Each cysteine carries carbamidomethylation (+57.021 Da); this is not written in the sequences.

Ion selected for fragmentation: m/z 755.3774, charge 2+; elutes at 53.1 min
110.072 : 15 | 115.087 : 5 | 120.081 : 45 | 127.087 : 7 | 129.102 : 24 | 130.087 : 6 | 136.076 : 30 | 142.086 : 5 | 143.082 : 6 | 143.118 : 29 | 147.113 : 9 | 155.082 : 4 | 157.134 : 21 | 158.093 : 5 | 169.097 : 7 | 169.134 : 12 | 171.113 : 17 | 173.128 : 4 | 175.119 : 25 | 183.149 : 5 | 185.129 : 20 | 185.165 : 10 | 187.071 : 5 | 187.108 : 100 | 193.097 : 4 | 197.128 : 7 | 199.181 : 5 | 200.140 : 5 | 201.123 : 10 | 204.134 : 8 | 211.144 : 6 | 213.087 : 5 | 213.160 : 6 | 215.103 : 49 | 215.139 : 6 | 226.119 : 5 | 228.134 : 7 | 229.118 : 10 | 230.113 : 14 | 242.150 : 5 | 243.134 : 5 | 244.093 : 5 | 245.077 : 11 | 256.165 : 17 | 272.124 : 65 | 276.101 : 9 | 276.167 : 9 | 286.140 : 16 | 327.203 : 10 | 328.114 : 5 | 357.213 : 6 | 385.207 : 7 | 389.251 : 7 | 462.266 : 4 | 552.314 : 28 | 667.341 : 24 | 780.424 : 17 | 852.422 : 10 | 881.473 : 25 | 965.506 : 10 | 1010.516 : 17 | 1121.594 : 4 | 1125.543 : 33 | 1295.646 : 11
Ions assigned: 175.119 is y_1; 276.167 is y_2; 389.251 is y_3; 552.314 is y_4; 667.341 is y_5; 780.424 is y_6; 881.473 is y_7; 1010.516 is y_8; 1125.543 is y_9; 1295.646 is y_11; 215.103 is b_2; 272.124 is b_3; 385.207 is b_4; 158.093 is y_1-NH3; 187.108 is a_2; 357.213 is a_4; 143.118 is internal GL-CO; 171.113 is internal GL; 197.128 is internal TI-H2O; 201.123 is internal LD-CO; 215.139 is internal TI; 229.118 is internal LD; 245.077 is internal DE; 286.140 is internal GLD; 136.076 is immonium Y
Top candidate: DVGLDETIDYLTR [confident]
Explained intensity: 61%
Protein match: Penicillin-binding protein 1A (mrcA, B6EM36)
Neutral mass: 1508.740 Da
Stretches of unproven order: D1-V2

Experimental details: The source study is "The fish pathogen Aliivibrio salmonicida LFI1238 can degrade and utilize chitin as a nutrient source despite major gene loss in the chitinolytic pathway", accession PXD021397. The sample under study is from Aliivibrio salmonicida LFI1238. Conditions of this sample: strain: LFI1238; medium: minimal medium with 1% beta-chitin as sole carbon source; time: mid-exponential phase. The protease used was trypsin. Precursors were fragmented using HCD; instrument: Q Exactive.